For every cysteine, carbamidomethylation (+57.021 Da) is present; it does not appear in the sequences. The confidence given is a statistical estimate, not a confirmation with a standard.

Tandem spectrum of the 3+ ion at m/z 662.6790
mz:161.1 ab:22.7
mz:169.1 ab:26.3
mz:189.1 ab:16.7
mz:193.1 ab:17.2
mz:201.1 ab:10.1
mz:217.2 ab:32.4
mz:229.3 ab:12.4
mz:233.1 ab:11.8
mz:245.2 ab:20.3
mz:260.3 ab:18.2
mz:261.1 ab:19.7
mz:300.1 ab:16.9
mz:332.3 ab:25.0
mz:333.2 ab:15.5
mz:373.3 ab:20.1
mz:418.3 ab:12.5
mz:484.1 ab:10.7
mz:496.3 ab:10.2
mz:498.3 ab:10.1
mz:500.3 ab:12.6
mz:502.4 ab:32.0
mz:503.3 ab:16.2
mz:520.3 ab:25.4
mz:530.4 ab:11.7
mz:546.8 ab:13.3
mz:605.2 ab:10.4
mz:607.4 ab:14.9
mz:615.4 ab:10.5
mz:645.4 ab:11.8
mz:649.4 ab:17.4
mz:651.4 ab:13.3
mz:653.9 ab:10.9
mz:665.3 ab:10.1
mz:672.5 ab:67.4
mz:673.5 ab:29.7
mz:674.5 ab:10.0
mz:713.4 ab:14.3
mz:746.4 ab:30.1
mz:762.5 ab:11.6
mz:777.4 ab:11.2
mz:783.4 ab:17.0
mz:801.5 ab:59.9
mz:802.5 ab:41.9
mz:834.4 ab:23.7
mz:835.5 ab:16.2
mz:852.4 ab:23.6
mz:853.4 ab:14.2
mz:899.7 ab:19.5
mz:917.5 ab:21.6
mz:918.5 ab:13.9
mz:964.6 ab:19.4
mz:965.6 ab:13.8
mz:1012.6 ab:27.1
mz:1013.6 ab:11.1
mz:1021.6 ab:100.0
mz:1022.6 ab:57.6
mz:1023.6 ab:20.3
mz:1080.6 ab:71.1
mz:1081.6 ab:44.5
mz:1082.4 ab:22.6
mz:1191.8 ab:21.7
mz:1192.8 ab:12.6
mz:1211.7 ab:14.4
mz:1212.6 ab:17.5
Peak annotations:
- 1021.6: y9
- 672.5: y6
- 801.5: y7
- 1022.6: y9+i
- 502.4: y4
- 673.5: y6+i
- 520.3: b5
- 834.4: b8-18
- 852.4: b8
- 161.1: a2
- 1191.8: y11
- 373.3: y3
- 899.7: y16^2
- 964.6: y8
- 260.3: y2
- 189.1: b2
- 835.5: b8-18+i
- 853.4: b8+i
- 1192.8: y11+i
- 777.4: b7-18
- 615.4: y5
Top hit: TSPYAFQGLGYEGLELLK, 99%
Modifications: none | Molecular formula: C93H140N20O28 | Calculated monoisotopic mass: 1985.0146 Da | Intensity explained: 44% | Bonds covered: 12 of 17 | Precursor neutral mass: 1985.015 Da | Order taken from the database: T1-S2, P3-A5, F6-Q7, L17-K18

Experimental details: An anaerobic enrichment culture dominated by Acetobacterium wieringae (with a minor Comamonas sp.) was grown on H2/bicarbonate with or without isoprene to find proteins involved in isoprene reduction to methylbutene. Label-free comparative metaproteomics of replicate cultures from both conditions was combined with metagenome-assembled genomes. Experimental condition: organism: enrichment culture (Acetobacterium wieringae and Comamonas sp.); material: cells; medium: H2/bicarbonate minimal medium; treatment: isoprene; time: 10 days. Protein cleavage by trypsin. Note that the data were acquired on Orbitrap Fusion Lumos with HCD fragmentation. MS2 resolution: low (0.5 m/z tolerance).